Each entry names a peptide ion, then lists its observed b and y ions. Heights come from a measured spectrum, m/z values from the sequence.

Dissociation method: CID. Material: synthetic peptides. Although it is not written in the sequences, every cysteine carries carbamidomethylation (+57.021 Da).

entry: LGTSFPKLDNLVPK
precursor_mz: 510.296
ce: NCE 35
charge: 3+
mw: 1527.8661
peaks:
- [1285.715, 1, "b12"]
- [1186.647, 1, "b11"]
- [1170.688, 1, "y10"]
- [1073.563, 1, "b10"]
- [1023.620, 1, "y9"]
- [959.520, 1, "b9"]
- [844.493, 1, "b8"]
- [798.472, 5, "y7"]
- [731.409, 2, "b7"]
- [708.398, 100, "y13^2+"]
- [691.888, 5, "b13^2+"]
- [685.388, 7, "y6"]
- [679.888, 100, "y12^2+"]
- [643.361, 2, "b12^2+"]
- [629.364, 70, "y11^2+"]
- [593.827, 4, "b11^2+"]
- [585.848, 37, "y10^2+"]
- [570.361, 10, "y5"]
- [512.313, 11, "y9^2+"]
- [506.261, 4, "b5"]
- [480.263, 3, "b9^2+"]
- [463.787, 2, "y8^2+"]
- [456.318, 3, "y4"]
- [422.750, 3, "b8^2+"]
- [399.740, 9, "y7^2+"]
- [366.208, 1, "b7^2+"]
- [359.193, 2, "b4"]
- [343.234, 6, "y3"]
- [343.198, 6, "y6^2+"]
- [272.160, 5, "b3"]
- [244.166, 17, "y2"]
- [228.663, 2, "y4^2+"]
- [172.121, 1, "y3^2+"]
- [171.113, 9, "b2"]
- [147.113, 1, "y1"]

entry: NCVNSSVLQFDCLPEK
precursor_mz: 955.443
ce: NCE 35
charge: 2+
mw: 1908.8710
peaks:
- [1763.773, 8, "b15"]
- [1635.805, 12, "y14"]
- [1634.730, 1, "b14"]
- [1537.677, 80, "b13"]
- [1536.736, 28, "y13"]
- [1424.593, 9, "b12"]
- [1422.693, 21, "y12"]
- [1335.661, 19, "y11"]
- [1264.563, 12, "b11"]
- [1248.629, 23, "y10"]
- [1149.561, 100, "y9"]
- [1149.536, 100, "b10"]
- [1036.477, 58, "y8"]
- [1002.467, 17, "b9"]
- [908.418, 60, "y7"]
- [898.421, 5, "y15^2+"]
- [874.409, 16, "b8"]
- [818.406, 7, "y14^2+"]
- [761.350, 61, "y6"]
- [761.325, 61, "b7"]
- [668.334, 1, "y11^2+"]
- [662.256, 3, "b6"]
- [646.323, 21, "y5"]
- [575.284, 8, "y9^2+"]
- [575.224, 8, "b5"]
- [488.192, 7, "b4"]
- [486.292, 9, "y4"]
- [374.149, 18, "b3"]
- [373.208, 46, "y3"]
- [276.155, 1, "y2"]
- [275.081, 4, "b2"]

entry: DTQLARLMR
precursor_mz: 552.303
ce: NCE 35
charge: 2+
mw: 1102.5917
peaks:
- [988.572, 1, "y8"]
- [929.487, 8, "b8"]
- [887.524, 1, "y7"]
- [798.447, 2, "b7"]
- [759.466, 1, "y6"]
- [685.363, 2, "b6"]
- [646.382, 1, "y5"]
- [575.345, 1, "y4"]
- [529.262, 2, "b5"]
- [494.790, 100, "y8^2+"]
- [465.247, 1, "b8^2+"]
- [458.225, 1, "b4"]
- [444.266, 2, "y7^2+"]
- [419.243, 3, "y3"]
- [399.727, 1, "b7^2+"]
- [380.237, 1, "y6^2+"]
- [345.140, 1, "b3"]
- [343.185, 1, "b6^2+"]
- [306.159, 1, "y2"]
- [288.176, 1, "y4^2+"]
- [217.082, 1, "b2"]
- [175.119, 3, "y1"]

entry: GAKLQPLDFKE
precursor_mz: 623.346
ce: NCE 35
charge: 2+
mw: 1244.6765
peaks:
- [1117.625, 1, "y9"]
- [1098.631, 4, "b10"]
- [989.530, 23, "y8"]
- [970.536, 24, "b9"]
- [876.446, 10, "y7"]
- [823.467, 89, "b8"]
- [748.388, 100, "y6"]
- [708.440, 11, "b7"]
- [651.335, 2, "y5"]
- [595.356, 2, "b6"]
- [594.835, 1, "y10^2+"]
- [559.316, 21, "y9^2+"]
- [549.819, 3, "b10^2+"]
- [538.251, 10, "y4"]
- [498.303, 54, "b5"]
- [485.771, 1, "b9^2+"]
- [423.224, 52, "y3"]
- [412.237, 1, "b8^2+"]
- [370.245, 22, "b4"]
- [326.171, 2, "y5^2+"]
- [276.155, 22, "y2"]
- [257.161, 4, "b3"]

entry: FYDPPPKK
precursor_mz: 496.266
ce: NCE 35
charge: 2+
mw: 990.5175
peaks:
- [845.419, 2, "b7"]
- [844.456, 1, "y7"]
- [717.324, 1, "b6"]
- [681.393, 12, "y6"]
- [620.271, 1, "b5"]
- [566.366, 100, "y5"]
- [523.219, 1, "b4"]
- [469.313, 1, "y4"]
- [426.166, 72, "b3"]
- [423.213, 1, "b7^2+"]
- [422.732, 1, "y7^2+"]
- [372.261, 1, "y3"]
- [341.200, 1, "y6^2+"]
- [311.139, 11, "b2"]
- [275.208, 1, "y2"]
- [235.160, 1, "y4^2+"]
- [147.113, 1, "y1"]

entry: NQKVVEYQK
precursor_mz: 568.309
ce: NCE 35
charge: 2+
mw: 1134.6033
peaks:
- [1021.568, 1, "y8"]
- [989.505, 20, "b8"]
- [893.509, 53, "y7"]
- [861.446, 13, "b7"]
- [765.414, 100, "y6"]
- [698.383, 28, "b6"]
- [666.346, 62, "y5"]
- [511.287, 18, "y8^2+"]
- [495.256, 8, "b8^2+"]
- [470.272, 32, "b4"]
- [447.258, 13, "y7^2+"]
- [438.235, 48, "y3"]
- [431.227, 5, "b7^2+"]
- [383.211, 2, "y6^2+"]
- [371.204, 9, "b3"]
- [333.676, 1, "y5^2+"]
- [285.174, 2, "b5^2+"]
- [284.142, 2, "y4^2+"]
- [275.171, 8, "y2"]
- [243.109, 31, "b2"]

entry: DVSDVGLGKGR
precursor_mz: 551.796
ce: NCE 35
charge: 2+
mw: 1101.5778
peaks:
- [987.558, 1, "y10"]
- [928.473, 2, "b10"]
- [888.490, 37, "y9"]
- [871.452, 2, "b9"]
- [801.458, 13, "y8"]
- [743.357, 2, "b8"]
- [686.431, 49, "y7"]
- [686.336, 49, "b7"]
- [587.362, 100, "y6"]
- [573.251, 4, "b6"]
- [530.341, 16, "y5"]
- [516.230, 9, "b5"]
- [494.283, 63, "y10^2+"]
- [464.740, 1, "b10^2+"]
- [444.749, 88, "y9^2+"]
- [436.230, 2, "b9^2+"]
- [417.257, 69, "y4"]
- [417.162, 69, "b4"]
- [401.233, 10, "y8^2+"]
- [360.235, 6, "y3"]
- [343.719, 33, "y7^2+"]
- [302.135, 6, "b3"]
- [294.185, 5, "y6^2+"]
- [265.674, 1, "y5^2+"]
- [232.140, 10, "y2"]
- [215.103, 19, "b2"]
- [175.119, 3, "y1"]

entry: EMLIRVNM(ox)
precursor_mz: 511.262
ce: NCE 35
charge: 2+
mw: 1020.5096
peaks:
- [892.474, 1, "y7"]
- [856.471, 8, "b7"]
- [761.434, 39, "y6"]
- [742.428, 9, "b6"]
- [648.350, 35, "y5"]
- [643.360, 4, "b5"]
- [535.266, 100, "y4"]
- [487.258, 6, "b4"]
- [446.741, 2, "y7^2+"]
- [428.739, 2, "b7^2+"]
- [381.221, 20, "y6^2+"]
- [379.165, 18, "y3"]
- [374.174, 8, "b3"]
- [371.718, 2, "b6^2+"]
- [322.183, 1, "b5^2+"]
- [280.096, 52, "y2"]
- [268.136, 1, "y4^2+"]
- [261.090, 18, "b2"]
- [166.053, 14, "y1"]

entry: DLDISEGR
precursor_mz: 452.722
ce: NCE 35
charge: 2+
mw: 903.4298
peaks:
- [789.410, 1, "y7"]
- [730.325, 1, "b7"]
- [676.326, 100, "y6"]
- [673.304, 2, "b6"]
- [561.299, 35, "y5"]
- [544.261, 7, "b5"]
- [457.229, 9, "b4"]
- [448.215, 8, "y4"]
- [395.209, 2, "y7^2+"]
- [361.183, 11, "y3"]
- [344.145, 61, "b3"]
- [338.667, 2, "y6^2+"]
- [281.153, 1, "y5^2+"]
- [232.140, 41, "y2"]
- [229.118, 36, "b2"]
- [224.611, 1, "y4^2+"]
- [175.119, 2, "y1"]